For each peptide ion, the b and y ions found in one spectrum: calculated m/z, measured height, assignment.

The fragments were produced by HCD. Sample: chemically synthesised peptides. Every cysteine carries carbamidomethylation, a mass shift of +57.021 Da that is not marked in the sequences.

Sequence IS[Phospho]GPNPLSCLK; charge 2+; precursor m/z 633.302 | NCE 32
147.113 11 y1
260.197 5 y2
281.090 4 b2
359.202 3 y6²⁺
416.223 1 y7²⁺
420.228 10 y3
464.750 14 y8²⁺
493.260 1 y9²⁺
507.260 24 y4
620.344 7 y5
717.396 100 y6
831.439 13 y7
928.492 14 y8
985.514 10 y9
1152.512 2 y10

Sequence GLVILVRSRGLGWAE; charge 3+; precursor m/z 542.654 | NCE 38
148.060 61 y1
171.113 23 b2
219.098 15 y2
270.181 17 b3
383.265 3 b4
497.830 3 b9²⁺
526.340 3 b10²⁺
565.807 7 y10²⁺
611.393 14 b12²⁺
622.349 27 y11²⁺
678.891 82 y12²⁺
704.433 23 b13²⁺
728.425 100 y13²⁺
739.951 9 b14²⁺
875.437 3 y8

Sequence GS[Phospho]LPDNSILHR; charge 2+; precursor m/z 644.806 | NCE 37
175.119 23 y1
312.178 17 y2
370.214 3 y6²⁺
425.262 23 y3
427.728 3 y7²⁺
476.254 36 y8²⁺
538.346 12 y4
625.378 19 y5
739.421 43 y6
854.448 46 y7
951.501 100 y8

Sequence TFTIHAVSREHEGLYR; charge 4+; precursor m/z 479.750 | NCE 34
175.119 11 y1
249.123 10 b2
338.182 3 y2
350.171 2 b3
451.266 1 y3
485.248 94 y12³⁺
508.288 14 y4
522.943 7 y13³⁺
530.270 4 y8²⁺
556.625 12 y14³⁺
573.786 15 y9²⁺
581.293 2 b15³⁺
600.314 3 b5
605.648 11 y15³⁺
623.320 36 y10²⁺
637.330 6 y5
640.331 1 b11²⁺
658.839 100 y11²⁺
727.368 62 y12²⁺
733.363 1 b13²⁺
774.389 4 y6
783.910 6 y13²⁺
834.434 2 y14²⁺
903.432 2 y7

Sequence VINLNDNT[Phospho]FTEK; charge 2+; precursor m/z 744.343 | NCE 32
147.113 22 y1
213.160 85 b2
276.155 11 y2
327.203 100 b3
377.203 29 y3
440.287 9 b4
524.271 30 y4
669.357 13 b6
819.328 16 y6
934.355 22 y7
1048.398 61 y8
1161.482 31 y9
1275.525 41 y10

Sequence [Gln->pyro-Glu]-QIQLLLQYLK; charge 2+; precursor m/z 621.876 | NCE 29
147.113 16 y1
225.123 10 b2
260.197 7 y2
353.182 100 b3
423.260 14 y3
466.266 45 b4
551.319 22 y4
579.350 17 b5
664.403 62 y5
692.434 6 b6
777.487 41 y6
890.571 26 y7
983.556 2 b8

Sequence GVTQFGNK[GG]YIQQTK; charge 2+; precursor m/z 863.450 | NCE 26
147.113 8 y1
157.097 14 b2
248.160 21 y2
258.145 11 b3
376.219 21 y3
386.203 13 b4
504.278 46 y4
533.272 17 b5
590.293 5 b6
617.362 27 y5
670.852 28 y10²⁺
704.336 3 b7
734.881 19 y11²⁺
780.425 42 y6
785.405 85 y12²⁺
790.397 9 b13²⁺
834.939 14 y13²⁺
946.474 18 b8
1022.563 20 y7
1109.537 10 b9
1136.606 20 y8
1193.627 100 y9
1222.621 19 b10
1340.696 64 y10
1350.680 12 b11
1468.754 7 y11
1478.739 6 b12

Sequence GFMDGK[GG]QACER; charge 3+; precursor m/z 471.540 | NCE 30
175.119 25 y1
205.097 31 b2
304.162 16 y2
453.217 22 y6²⁺
464.192 51 y3
481.727 21 y7²⁺
535.229 95 y4
539.241 30 y8²⁺
604.761 27 y9²⁺
663.288 100 y5
962.447 16 y7
1077.474 7 y8

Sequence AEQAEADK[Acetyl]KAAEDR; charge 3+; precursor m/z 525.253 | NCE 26
175.119 4 y1
201.087 37 b2
290.146 6 y2
329.146 15 b3
345.182 2 y6²⁺
400.183 5 b4
419.188 3 y3
430.235 23 y7²⁺
487.749 11 y8²⁺
490.226 7 y4
523.267 29 y9²⁺
529.225 2 b5
561.263 10 y5
587.789 39 y10²⁺
623.307 100 y11²⁺
687.336 98 y12²⁺
689.358 3 y6
715.289 1 b7
751.858 5 y13²⁺
859.463 2 y7
974.490 1 y8
1045.527 2 y9

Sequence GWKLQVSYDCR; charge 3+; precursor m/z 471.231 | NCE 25
225.592 1 y3²⁺
244.108 19 b2
307.124 12 y4²⁺
307.176 11 b5²⁺
335.150 55 y2
350.640 10 y5²⁺
356.711 4 b6²⁺
372.203 2 b3
400.174 2 y6²⁺
400.227 9 b7²⁺
450.177 53 y3
485.287 7 b4
584.793 64 y9²⁺
613.240 77 y4
613.346 41 b5
677.832 3 y10²⁺
700.272 100 y5
712.414 18 b6
799.340 17 y6
927.399 3 y7
1040.483 2 y8

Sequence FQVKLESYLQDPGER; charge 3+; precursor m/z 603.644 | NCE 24
229.622 14 y4²⁺
276.134 22 b2
287.135 4 y5²⁺
351.164 12 y6²⁺
361.183 2 y3
375.203 5 b3
407.706 12 y7²⁺
416.732 3 b7²⁺
458.236 100 y4
498.263 15 b8²⁺
554.805 14 b9²⁺
573.263 50 y5
616.382 2 b5
618.835 9 b10²⁺
676.348 12 b11²⁺
701.321 81 y6
717.865 6 y12²⁺
745.424 7 b6
767.399 21 y13²⁺
814.405 22 y7
831.428 3 y14²⁺
832.456 14 b7
995.520 54 b8
1108.604 19 b9
1351.689 2 b11

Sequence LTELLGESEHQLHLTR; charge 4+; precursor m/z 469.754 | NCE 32
175.119 10 y1
215.139 46 b2
263.658 2 y4²⁺
276.167 12 y2
302.175 2 y7³⁺
344.182 17 b3
345.189 3 y8³⁺
374.200 4 y9³⁺
389.251 16 y3
436.221 10 y11³⁺
452.759 29 y7²⁺
457.266 3 b4
473.916 9 y12³⁺
511.611 1 y13³⁺
517.281 5 y8²⁺
526.310 23 y4
534.282 1 b14³⁺
560.797 32 y9²⁺
625.318 11 y10²⁺
639.394 17 y5
653.829 100 y11²⁺
710.371 45 y12²⁺
766.913 15 y13²⁺
767.452 24 y6
904.511 8 y7
1033.554 2 y8
1120.586 3 y9
1306.650 2 y11